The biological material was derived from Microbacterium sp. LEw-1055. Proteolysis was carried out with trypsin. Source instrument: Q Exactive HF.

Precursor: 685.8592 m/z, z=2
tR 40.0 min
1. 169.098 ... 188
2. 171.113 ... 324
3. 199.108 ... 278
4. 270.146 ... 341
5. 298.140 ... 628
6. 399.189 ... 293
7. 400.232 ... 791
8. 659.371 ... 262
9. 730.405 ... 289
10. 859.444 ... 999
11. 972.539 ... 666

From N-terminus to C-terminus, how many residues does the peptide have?
Residue count: 13.

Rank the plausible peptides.
TPAEIEAMKPAGR
Match confidence: 99%
Runners-up: none found

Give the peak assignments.
400.232 is y4, 659.371 is y6, 730.405 is y7, 859.444 is y8, 972.539 is y9, 199.108 is b2, 270.146 is b3, 399.189 is b4, 171.113 is a2, 169.098 is int. PA, 298.140 is int. PAE